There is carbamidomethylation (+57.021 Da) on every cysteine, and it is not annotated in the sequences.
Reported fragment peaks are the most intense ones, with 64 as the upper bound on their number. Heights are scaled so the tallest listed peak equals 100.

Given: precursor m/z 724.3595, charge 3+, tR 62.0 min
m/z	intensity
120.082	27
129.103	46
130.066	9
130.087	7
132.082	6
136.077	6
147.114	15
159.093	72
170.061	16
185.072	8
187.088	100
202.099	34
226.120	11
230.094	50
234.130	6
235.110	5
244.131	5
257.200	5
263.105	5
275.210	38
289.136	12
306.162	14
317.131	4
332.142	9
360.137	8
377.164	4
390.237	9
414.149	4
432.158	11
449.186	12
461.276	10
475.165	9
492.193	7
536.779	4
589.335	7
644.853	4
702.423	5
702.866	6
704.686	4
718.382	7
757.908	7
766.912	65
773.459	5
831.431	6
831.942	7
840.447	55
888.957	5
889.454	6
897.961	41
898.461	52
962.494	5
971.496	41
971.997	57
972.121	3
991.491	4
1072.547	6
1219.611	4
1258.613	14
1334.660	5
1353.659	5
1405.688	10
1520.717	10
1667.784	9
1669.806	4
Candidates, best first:
1) (carb)-WFDFPFTREEALQADKK [0.60]
2) anything else [0.40]
Precursor neutral mass: 2170.057 Da
Annotation:
120.082 imm. F
129.103 y1-H2O
130.087 y1-NH3
147.114 y1
159.093 imm. W
202.099 a1
230.094 b1
235.110 internal FD-CO
244.131 internal DK
257.200 y2-H2O
263.105 internal FD
275.210 y2
377.164 b2
390.237 y3
461.276 y4
492.193 b3
589.335 y5
644.853 y11++
702.423 y6
718.382 y12++
757.908 y13-H2O++
766.912 y13++
773.459 y7
840.447 y14++
888.957 y15-H2O++
889.454 y15-NH3++
897.961 y15++
898.461 y15++ M+1
962.494 y16-H2O++
971.496 y16++
971.997 y16++ M+1

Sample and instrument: Cleaved with trypsin. Acquisition: HCD on Orbitrap Exploris 480.